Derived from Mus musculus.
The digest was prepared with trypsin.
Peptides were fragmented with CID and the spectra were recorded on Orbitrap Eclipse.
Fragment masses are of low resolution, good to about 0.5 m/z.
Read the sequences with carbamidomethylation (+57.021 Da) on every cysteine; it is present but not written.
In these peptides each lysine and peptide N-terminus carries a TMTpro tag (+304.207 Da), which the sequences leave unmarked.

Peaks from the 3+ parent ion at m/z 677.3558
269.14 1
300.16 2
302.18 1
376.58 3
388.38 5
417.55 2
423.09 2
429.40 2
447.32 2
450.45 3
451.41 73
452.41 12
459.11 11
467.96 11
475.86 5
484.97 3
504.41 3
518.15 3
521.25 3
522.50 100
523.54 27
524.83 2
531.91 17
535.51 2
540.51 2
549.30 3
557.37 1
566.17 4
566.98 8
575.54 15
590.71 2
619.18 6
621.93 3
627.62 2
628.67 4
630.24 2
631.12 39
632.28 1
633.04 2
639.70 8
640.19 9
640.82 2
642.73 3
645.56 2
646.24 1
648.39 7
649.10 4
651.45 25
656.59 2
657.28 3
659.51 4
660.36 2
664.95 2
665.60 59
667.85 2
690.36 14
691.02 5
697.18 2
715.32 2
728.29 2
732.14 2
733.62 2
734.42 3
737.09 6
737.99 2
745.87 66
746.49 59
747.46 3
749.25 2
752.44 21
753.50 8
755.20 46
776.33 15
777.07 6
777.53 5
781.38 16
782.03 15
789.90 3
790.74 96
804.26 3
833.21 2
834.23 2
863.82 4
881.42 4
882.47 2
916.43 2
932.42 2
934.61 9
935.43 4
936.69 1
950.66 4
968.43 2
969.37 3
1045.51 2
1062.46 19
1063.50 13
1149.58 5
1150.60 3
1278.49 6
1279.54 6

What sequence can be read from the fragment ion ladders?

The precursor is at m/z 677.3558, its charge is 3+, and its neutral mass is 2029.046 Da.

y series from the C-terminal end, starting value H2O + H+ (19.018):
y1 451.41: +432.39 = K(+304.21)
y2 522.50: +71.09 = A
y3 651.45: +128.95 = E
y4 752.44: +100.99 = T
y5 881.42: +128.98 = E
y6 968.43: +87.01 = S
MH+ - last y ion: 1061.62 = an open gap

b series, N-terminal end first, starting from the mass of a proton (1.007):
b ion 648.39: +647.38 = an open gap
b ion 776.33: +127.94 = Q
b ion 934.61: +158.28 = a gap consistent with A + S, or G + T
b ion 1062.46: +127.85 = Q
b ion 1149.58: +87.12 = S

Reading, N- to C-terminus: <647.38>Q<158.28>QSETEAK (unresolved stretches are given as masses).

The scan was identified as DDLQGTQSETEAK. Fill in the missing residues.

(tmtpro)-DDL accounts for the 647.38 gap (calc. 647.345).
GT accounts for the 158.28 gap (calc. 158.069).
The peptide's calculated mass is 2029.046 Da.

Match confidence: 0.99
Peak annotations:
- 451.41: y1
- 522.50: y2
- 651.45: y3
- 752.44: y4
- 881.42: y5
- 968.43: y6
- 484.97: y6++
- 648.39: b3
- 776.33: b4
- 934.61: b6
- 467.96: b6++
- 1062.46: b7
- 531.91: b7++
- 1149.58: b8
- 575.54: b8++
- 640.19: b9++
- 690.36: b10++
- 755.20: b11++
- 790.74: b12++
- 504.41: y2-H2O
- 459.11: b6-H2O++
- 631.12: b9-H2O++
- 745.87: b11-H2O++
- 781.38: b12-H2O++
- 452.41: y1 isotope
- 523.54: y2 isotope
- 753.50: y4 isotope
- 882.47: y5 isotope
- 935.43: b6 isotope
- 1063.50: b7 isotope
- 1150.60: b8 isotope